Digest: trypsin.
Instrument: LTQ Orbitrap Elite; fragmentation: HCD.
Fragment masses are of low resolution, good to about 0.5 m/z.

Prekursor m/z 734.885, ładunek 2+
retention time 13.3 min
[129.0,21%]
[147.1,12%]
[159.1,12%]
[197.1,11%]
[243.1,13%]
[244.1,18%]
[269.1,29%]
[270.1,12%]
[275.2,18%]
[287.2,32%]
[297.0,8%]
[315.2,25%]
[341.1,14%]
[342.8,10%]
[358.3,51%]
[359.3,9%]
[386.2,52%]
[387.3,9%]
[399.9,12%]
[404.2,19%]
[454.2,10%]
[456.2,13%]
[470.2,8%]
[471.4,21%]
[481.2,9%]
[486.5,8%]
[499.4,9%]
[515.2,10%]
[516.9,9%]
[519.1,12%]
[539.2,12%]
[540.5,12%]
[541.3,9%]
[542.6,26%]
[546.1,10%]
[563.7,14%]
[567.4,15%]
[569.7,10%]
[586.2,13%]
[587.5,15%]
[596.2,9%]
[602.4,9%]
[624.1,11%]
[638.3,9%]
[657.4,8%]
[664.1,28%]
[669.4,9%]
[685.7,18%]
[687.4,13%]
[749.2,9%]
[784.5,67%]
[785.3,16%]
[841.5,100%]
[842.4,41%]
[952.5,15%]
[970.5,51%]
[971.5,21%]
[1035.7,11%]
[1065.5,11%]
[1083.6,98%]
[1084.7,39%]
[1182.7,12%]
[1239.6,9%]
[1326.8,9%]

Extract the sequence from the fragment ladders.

The precursor at m/z 734.885 with charge 2+ has a neutral mass of 1467.755 Da.

y ladder, starting at 19.018 for water plus a proton, read from the C-terminus:
y1 147.1: +128.1 = K/Q
y2 275.2: +128.1 = K/Q
y3 404.2: +129.0 = E
y? 687.4: +283.2 = a gap consistent with P + W
y? 784.5: +97.1 = P
y? 841.5: +57.0 = G
y? 970.5: +129.0 = E
y? 1083.6: +113.1 = L/I
y? 1182.7: +99.1 = V
y? 1239.6: +56.9 = G
y? 1326.8: +87.2 = S
From the final y ion to the full peptide (MH+): 142.0 = perhaps A + A

b series, N-terminal residue first, counted from a proton (1.007):
b? 287.2: +286.2 = a gap, left open
b? 386.2: +99.0 = V
b? 499.4: +113.2 = L/I
b? 1065.5: +566.1 = a gap, left open
The whole peptide (MH+ - H2O) lies 385.3 above the last b ion, matching a gap, left open

Result: <142.0>SGVLEGP<283.2>E(K/Q)(K/Q), incomplete where a mass is shown. I and L are not distinguished.

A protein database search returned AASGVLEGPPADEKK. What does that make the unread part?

142.0 Da is AA, whose residues add up to 142.074.
283.2 Da is PAD, whose residues add up to 283.117.
Its calculated mass is 1467.757 Da, and the precursor gives 1467.755.

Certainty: 0.99
Labelled peaks: 147.1 (y1) | 269.1 (b4-H2O) | 275.2 (y2) | 287.2 (b4) | 358.3 (a5) | 386.2 (b5) | 404.2 (y3) | 471.4 (a6) | 481.2 (b6-H2O) | 499.4 (b6) | 542.6 (y10²⁺) | 657.4 (a8) | 664.1 (y13²⁺) | 669.4 (y6-H2O) | 687.4 (y6) | 784.5 (y7) | 785.3 (y7 13C) | 841.5 (y8) | 842.4 (y8 13C) | 952.5 (y9-H2O) | 970.5 (y9) | 971.5 (y9 13C) | 1065.5 (b12) | 1083.6 (y10) | 1084.7 (y10 13C) | 1182.7 (y11) | 1239.6 (y12) | 1326.8 (y13)